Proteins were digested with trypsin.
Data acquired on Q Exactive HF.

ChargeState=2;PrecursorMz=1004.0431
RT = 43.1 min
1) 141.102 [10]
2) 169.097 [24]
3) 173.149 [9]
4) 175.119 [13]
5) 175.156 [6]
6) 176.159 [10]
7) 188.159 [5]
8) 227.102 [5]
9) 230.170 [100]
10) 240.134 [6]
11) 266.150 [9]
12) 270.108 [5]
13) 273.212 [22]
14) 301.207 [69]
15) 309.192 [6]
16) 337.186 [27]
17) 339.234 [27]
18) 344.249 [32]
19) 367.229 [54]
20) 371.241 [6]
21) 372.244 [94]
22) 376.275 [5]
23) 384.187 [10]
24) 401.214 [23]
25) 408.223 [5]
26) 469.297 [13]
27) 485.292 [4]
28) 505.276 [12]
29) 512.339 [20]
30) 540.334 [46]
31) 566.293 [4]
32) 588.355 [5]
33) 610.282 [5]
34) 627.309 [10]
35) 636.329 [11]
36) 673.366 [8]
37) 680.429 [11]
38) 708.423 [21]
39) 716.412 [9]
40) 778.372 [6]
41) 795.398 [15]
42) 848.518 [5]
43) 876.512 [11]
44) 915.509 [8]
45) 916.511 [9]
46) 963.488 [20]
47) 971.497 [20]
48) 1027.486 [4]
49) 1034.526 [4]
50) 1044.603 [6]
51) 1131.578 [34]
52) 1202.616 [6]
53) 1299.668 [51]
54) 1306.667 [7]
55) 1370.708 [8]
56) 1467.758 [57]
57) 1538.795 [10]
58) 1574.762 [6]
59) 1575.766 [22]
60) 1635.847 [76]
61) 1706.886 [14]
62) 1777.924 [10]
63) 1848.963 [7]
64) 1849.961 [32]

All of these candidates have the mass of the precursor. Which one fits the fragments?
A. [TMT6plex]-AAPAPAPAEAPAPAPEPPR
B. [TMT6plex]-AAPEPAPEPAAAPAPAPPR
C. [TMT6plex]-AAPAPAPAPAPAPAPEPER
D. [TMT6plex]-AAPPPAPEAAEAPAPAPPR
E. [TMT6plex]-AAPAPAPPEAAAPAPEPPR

The answer is C. In terms of matched b and y ions, the counts are 16 for A, 7 for B, 22 for C, 7 for D and 13 for E.

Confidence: 99%
Explained peaks: int. AP-CO = 141.102, int. AP = 169.097, y1 = 175.119, int. PE = 227.102, tag ion = 230.170, int. APA = 240.134, int. PAP = 266.150, a1 = 273.212, b1 = 301.207, int. APAP = 337.186, a2 = 344.249, b2 = 372.244, y3-NH3 = 384.187, y3 = 401.214, b3 = 469.297, int. PAPAPA = 505.276, a4 = 512.339, b4 = 540.334, y11(2+) = 566.293, y5-NH3 = 610.282, y5 = 627.309, a6 = 680.429, b6 = 708.423, y7-NH3 = 778.372, y7 = 795.398, a8 = 848.518, b8 = 876.512, y9 = 963.488, y10 = 1034.526, b10 = 1044.603, y11 = 1131.578, y12 = 1202.616, y13 = 1299.668, y14 = 1370.708, y15 = 1467.758, y16 = 1538.795, y17 = 1635.847, y18 = 1706.886